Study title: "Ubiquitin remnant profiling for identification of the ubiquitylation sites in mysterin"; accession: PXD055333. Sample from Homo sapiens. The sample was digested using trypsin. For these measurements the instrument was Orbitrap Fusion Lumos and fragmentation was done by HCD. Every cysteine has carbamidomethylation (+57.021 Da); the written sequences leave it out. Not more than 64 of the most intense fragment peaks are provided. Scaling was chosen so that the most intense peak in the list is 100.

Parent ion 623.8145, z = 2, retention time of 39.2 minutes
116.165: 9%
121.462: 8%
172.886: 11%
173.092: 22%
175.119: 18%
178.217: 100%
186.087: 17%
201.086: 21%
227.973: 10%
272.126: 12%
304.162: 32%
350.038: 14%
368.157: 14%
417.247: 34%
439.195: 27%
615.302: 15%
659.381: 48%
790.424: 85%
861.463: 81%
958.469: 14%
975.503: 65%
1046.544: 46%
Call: EAANAMK[GG]LER [very strong, 99%]
Error: +0.7 ppm
Share of listed intensity explained: 78%
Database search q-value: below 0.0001
Organism: Homo sapiens
Order not shown by the fragments: E1-A2
Assignments: a2 173.092 | y1 175.119 | internal AN 186.087 | b2 201.086 | b3 272.126 | y2 304.162 | b4-H2O 368.157 | y3 417.247 | b5-H2O 439.195 | p-NH3(2+) 615.302 | y4 659.381 | y5 790.424 | y6 861.463 | y7-NH3 958.469 | y7 975.503 | y8 1046.544